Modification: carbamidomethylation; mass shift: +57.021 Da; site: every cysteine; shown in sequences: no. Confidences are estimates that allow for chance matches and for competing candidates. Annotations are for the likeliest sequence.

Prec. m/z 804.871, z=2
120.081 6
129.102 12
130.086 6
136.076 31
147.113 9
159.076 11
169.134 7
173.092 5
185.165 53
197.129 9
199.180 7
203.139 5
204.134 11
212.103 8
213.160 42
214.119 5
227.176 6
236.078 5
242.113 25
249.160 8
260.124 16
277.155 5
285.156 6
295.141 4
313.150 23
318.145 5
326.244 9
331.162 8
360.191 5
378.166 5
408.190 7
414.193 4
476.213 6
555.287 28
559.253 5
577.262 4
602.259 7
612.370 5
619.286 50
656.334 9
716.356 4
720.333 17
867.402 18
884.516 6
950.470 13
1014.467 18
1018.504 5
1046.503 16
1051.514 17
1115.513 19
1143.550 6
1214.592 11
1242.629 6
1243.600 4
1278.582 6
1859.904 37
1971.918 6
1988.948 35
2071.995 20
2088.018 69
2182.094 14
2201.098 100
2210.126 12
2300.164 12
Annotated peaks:
- 147.113: y1
- 408.190: y3
- 619.286: y5
- 720.333: y6
- 867.402: y7
- 1014.467: y8
- 1115.513: y9
- 1278.582: y10
- 159.076: b2
- 260.124: b3
- 331.162: b4
- 129.102: y1-18
- 130.086: y1-17
- 555.287: y5-64
- 602.259: y5-17
- 656.334: y6-64
- 950.470: y8-64
- 1051.514: y9-64
- 242.113: b3-18
- 313.150: b4-18
- 476.213: b5-18
- 577.262: b6-18
- 559.253: internal YTFF
- 120.081: immonium F
- 136.076: immonium Y
Possible identities:
- TGTAYTFFTPNNM[+15.9949]K [almost certain]
PTMs: oxidation on M13; Matched intensity: 39%; Backbone bonds with an ion: 10 of 13; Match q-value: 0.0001; Protein: RNA helicase (ddx5, F1Q5L6); Protein's organism: Danio rerio; Precursor neutral mass: 1607.727 Da

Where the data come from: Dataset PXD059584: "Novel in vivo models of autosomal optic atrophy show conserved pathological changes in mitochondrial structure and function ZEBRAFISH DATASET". Species: Danio rerio. The protease here was trypsin. Mass spectrometer used: Q Exactive. Fragments with a clear isotope pattern were recalculated as singly charged ions.